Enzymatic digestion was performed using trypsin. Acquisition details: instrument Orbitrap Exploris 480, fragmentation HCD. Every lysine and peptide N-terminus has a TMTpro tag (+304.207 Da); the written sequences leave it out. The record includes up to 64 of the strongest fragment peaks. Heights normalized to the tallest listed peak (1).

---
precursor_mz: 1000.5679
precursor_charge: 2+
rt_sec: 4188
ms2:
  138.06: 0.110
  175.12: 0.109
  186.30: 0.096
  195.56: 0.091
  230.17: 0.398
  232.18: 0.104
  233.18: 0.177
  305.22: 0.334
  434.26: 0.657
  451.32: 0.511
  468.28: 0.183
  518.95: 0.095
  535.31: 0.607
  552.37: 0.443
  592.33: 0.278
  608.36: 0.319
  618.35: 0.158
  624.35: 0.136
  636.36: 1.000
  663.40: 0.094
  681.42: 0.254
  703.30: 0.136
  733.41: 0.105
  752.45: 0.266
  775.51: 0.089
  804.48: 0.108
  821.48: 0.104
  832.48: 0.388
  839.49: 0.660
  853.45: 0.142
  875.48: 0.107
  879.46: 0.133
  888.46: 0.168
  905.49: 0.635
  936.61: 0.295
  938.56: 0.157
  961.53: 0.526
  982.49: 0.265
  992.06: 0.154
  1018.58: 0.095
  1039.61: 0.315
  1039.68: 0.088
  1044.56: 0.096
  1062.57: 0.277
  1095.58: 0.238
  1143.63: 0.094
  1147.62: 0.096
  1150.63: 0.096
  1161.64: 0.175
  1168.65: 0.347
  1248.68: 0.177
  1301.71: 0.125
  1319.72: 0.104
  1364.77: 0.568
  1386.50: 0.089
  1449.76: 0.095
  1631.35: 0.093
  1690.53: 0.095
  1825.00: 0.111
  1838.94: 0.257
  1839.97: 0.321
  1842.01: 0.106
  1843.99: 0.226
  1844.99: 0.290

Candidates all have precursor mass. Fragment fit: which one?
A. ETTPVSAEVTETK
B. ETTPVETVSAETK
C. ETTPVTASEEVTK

The answer is B, ETTPVETVSAETK. b and y ions that find a matching peak: 11 for A, 19 for B and 9 for C.

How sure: 99%
Fragment annotation:
mz,ion
305.22,cleaved tag
434.26,b1
451.32,y1
535.31,b2
552.37,y2
608.36,a3
618.35,b3-H2O
636.36,b3
663.40,y3-H2O
681.42,y3
733.41,b4
752.45,y4
804.48,a5
821.48,y5-H2O
832.48,b5
839.49,y5
938.56,y6
961.53,b6
1039.61,y7
1044.56,b7-H2O
1062.57,b7
1143.63,b8-H2O
1150.63,y8-H2O
1161.64,b8
1168.65,y8
1248.68,b9
1301.71,b10-H2O
1319.72,b10
1364.77,y10